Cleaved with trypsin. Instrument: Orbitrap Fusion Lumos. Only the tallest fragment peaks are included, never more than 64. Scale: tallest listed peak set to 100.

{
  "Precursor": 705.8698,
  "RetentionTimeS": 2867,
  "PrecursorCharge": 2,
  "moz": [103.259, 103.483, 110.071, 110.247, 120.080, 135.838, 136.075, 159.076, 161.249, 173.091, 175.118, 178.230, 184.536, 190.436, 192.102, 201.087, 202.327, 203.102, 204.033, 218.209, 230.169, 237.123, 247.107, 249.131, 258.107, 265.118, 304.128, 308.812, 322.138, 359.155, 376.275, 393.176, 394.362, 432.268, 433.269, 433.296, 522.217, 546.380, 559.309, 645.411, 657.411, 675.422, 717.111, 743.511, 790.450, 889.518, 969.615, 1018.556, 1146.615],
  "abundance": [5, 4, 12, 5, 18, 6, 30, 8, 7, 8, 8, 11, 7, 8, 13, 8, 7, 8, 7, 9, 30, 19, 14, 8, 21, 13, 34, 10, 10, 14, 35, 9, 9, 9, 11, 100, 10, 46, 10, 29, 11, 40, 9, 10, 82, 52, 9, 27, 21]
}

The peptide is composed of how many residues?
Number of residues: 11.

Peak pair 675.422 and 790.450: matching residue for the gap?
Gap 115.028: aspartate (D), residue mass 115.027.

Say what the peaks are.
376.275: y1 +K[TMT6plex]
433.296: y2 +G
546.380: y3 +L
675.422: y4 +E
790.450: y5 +D
889.518: y6 +V
1018.556: y7 +E
1146.615: y9 +GA
265.118: b2 +YT
322.138: b3 +G
393.176: b4 +A
522.217: b5 +E
657.411: y4-H2O
247.107: b2-H2O
304.128: b3-H2O
237.123: a2
159.076: internal TG
173.091: internal AE-CO
201.087: internal AE
258.107: internal GAE
359.155: internal TGAE
136.075: Imm-Y
230.169: tag ion

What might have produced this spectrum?
YTGAEVDELGK[TMT6plex] [firm]

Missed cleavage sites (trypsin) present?
No site was missed.

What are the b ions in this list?
b2, b3, b4 and b5.

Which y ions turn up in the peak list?
y1, y2, y3, y4, y5, y6, y7 and y9.

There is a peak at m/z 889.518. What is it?
Assignment for m/z 889.518: y6, i.e. the last 6 residues (VDELGK), charge 1+.